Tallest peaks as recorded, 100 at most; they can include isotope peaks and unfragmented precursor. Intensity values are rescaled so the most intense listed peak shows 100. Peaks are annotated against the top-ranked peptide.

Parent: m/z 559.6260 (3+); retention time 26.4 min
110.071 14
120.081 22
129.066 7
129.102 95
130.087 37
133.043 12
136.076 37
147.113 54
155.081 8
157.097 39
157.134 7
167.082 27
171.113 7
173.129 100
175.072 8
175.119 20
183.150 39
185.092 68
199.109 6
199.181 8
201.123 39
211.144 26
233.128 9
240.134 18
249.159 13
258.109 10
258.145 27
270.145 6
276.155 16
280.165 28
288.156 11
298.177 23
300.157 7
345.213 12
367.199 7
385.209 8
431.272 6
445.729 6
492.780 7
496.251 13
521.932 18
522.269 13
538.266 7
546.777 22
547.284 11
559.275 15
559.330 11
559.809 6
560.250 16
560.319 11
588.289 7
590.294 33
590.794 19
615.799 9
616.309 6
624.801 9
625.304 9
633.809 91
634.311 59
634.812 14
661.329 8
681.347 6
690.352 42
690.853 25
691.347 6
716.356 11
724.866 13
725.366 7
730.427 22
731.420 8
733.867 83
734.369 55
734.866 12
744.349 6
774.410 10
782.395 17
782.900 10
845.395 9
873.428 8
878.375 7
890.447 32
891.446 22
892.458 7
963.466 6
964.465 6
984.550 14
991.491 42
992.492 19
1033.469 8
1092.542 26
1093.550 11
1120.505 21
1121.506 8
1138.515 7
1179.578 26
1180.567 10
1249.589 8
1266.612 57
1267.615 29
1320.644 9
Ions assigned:
ion	m/z
y_1-H2O	129.102
y_1-NH3	130.087
C(cam) immonium	133.043
y_1	147.113
int(PS-CO)	157.097
int(PS-H2O)	167.082
int(SI-CO)	173.129
int(SS)	175.072
a_2	183.150
int(PS)	185.092
int(SI)	201.123
b_2	211.144
y_2-H2O	258.145
int(SIS-H2O)	270.145
y_2	276.155
b_3-H2O	280.165
int(SIS)	288.156
b_3	298.177
int(PSIS)	385.209
y_7^2+	445.729
y_8^2+	496.251
y_14^3+	521.932
y_14^3+ isotope	522.269
y_9-NH3^2+	538.266
y_9^2+	546.777
y_10^2+	590.294
y_10^2+ isotope	590.794
y_11-H2O^2+	624.801
y_11-H2O^2+ isotope	625.304
y_11^2+	633.809
y_11^2+ isotope	634.311
y_11^2+ 2nd isotope	634.812
y_12-H2O^2+	681.347
y_12^2+	690.352
y_12^2+ isotope	690.853
y_13-H2O^2+	724.866
y_13-H2O^2+ isotope	725.366
y_6	730.427
y_13^2+	733.867
y_13^2+ isotope	734.369
y_13^2+ 2nd isotope	734.866
y_14^2+	782.395
y_14^2+ isotope	782.900
y_7-NH3	873.428
y_7	890.447
y_7 isotope	891.446
y_7 2nd isotope	892.458
y_8	991.491
y_8 isotope	992.492
y_9	1092.542
y_9 isotope	1093.550
y_10	1179.578
y_11-NH3	1249.589
y_11	1266.612
y_11 isotope	1267.615
Peptide matches:
1. LPSISSTTC[Carbamidomethyl]GRQLEK (0.99)
Mods: carbamidomethylation on C9
Molecular formula: C69H121N21O25S
Theoretical neutral mass: 1675.8563 Da
Precursor error: -0.1 ppm
Bond coverage: 11 of 14
Precursor neutral mass: 1675.856 Da
Stretches of unproven order: G10-L13

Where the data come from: Sample details: run type: standard. Fragmentation | HCD. Material: synthetic peptides.